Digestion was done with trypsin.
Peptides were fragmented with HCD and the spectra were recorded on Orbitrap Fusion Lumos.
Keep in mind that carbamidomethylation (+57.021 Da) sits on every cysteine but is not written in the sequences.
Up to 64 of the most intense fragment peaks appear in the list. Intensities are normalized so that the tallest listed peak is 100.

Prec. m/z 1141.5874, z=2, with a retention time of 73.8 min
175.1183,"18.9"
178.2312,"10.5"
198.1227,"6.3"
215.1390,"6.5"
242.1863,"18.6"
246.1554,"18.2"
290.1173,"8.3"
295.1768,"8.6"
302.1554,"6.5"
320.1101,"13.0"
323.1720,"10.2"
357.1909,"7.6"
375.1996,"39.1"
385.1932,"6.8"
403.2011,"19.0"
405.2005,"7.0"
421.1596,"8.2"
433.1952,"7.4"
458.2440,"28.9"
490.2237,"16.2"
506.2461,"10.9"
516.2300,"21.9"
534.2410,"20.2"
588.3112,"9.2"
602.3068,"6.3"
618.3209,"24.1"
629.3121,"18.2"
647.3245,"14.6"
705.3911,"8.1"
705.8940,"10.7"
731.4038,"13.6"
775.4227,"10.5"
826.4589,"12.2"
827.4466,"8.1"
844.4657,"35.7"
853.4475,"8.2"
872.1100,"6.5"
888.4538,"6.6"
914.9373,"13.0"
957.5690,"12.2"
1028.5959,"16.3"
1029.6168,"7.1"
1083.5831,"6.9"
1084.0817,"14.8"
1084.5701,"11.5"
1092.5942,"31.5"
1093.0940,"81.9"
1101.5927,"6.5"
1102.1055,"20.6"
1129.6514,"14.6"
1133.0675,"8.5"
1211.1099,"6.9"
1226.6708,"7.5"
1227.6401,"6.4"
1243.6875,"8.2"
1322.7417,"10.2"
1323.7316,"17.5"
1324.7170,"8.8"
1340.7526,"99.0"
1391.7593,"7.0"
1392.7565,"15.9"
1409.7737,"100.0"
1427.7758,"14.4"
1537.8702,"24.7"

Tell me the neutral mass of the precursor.
2281.160 Da, which is the difference m/z − 1.00728 multiplied by 2.

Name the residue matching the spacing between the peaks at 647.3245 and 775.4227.
The spacing comes out at 128.0982. That corresponds to lysine (K), residue mass 128.0950.

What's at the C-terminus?
Arginine (R).

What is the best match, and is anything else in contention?
LTMGMLKS[Phospho]PNTAILIKDEAR
Confidence: 99%

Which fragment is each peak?
175.1183: y1; 215.1390: b2; 242.1863: internal LK; 246.1554: y2; 290.1173: internal TMG; 302.1554: internal GML; 320.1101: internal MGM; 357.1909: y3-H2O; 375.1996: y3; 385.1932: b4-H2O; 403.2011: b4; 421.1596: internal TMGM; 433.1952: internal MGML; 490.2237: y4; 506.2461: a5; 516.2300: b5-H2O; 534.2410: b5; 618.3209: y5; 629.3121: b6-H2O; 647.3245: b6; 705.3911: y13-H3PO4 2+; 705.8940: y13-H3PO4 2+ isotope; 731.4038: y6; 775.4227: b7; 888.4538: b16-NH3 2+; 957.5690: y8; 1028.5959: y9; 1092.5942: prec-H3PO4 2+; 1129.6514: y10; 1133.0675: prec-NH3 2+; 1226.6708: y11-NH3; 1243.6875: y11; 1322.7417: y12-H2O; 1323.7316: y12-NH3; 1340.7526: y12; 1409.7737: y13-H3PO4; 1537.8702: y14-H3PO4